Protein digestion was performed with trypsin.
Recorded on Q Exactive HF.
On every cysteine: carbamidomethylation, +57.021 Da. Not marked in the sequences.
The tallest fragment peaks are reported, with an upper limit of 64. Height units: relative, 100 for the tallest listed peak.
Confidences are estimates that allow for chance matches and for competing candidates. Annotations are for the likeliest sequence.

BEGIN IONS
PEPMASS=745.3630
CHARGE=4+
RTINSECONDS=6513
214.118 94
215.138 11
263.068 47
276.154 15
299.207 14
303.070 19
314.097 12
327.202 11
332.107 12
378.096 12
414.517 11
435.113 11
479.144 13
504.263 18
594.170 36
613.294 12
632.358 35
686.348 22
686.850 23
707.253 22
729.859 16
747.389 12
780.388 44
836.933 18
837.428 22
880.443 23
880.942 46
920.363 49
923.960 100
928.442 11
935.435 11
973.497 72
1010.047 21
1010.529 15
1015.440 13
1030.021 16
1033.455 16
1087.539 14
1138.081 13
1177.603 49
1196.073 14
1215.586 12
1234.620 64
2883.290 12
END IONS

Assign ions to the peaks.
y2	276.154
y4	504.263
y5	632.358
y6	747.389
y10	1177.603
y11	1234.620
y12^2	686.348
y13^2	729.859
y14^2	780.388
y15^2	836.933
y16^2	880.443
y17^2	923.960
y18^2	973.497
y19^2	1030.021
y20^2	1087.539
y21^2	1138.081
b3	214.118
b4	327.202
b9	920.363
b10	1033.455
b10-H2O	1015.440
a4	299.207
internal-IT	215.138
internal-DM[Oxidation]	263.068
internal-DTD-H2O	314.097
internal-DTD	332.107
internal-DM[Oxidation]D	378.096
internal-DM[Oxidation]DT	479.144
y12^2 13C	686.850
y15^2 13C	837.428
y16^2 13C	880.942

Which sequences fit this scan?
GGVLDM[Oxidation]DTDIVSSITSHGPGYLDKDLEK, 0.99

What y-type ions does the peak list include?
y2, y4, y5, y6, y10, y11, y12, y13, y14, y15, y16, y17, y18, y19, y20 and y21.

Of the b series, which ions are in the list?
b3, b4, b9 and b10.

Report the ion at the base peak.
Assignment for m/z 923.960: y17^2, i.e. the last 17 residues (SSITSHGPGYLDKDLEK), charge 2+.

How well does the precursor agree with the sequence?
Theoretical m/z = 745.3629, thus error = +0.1 ppm.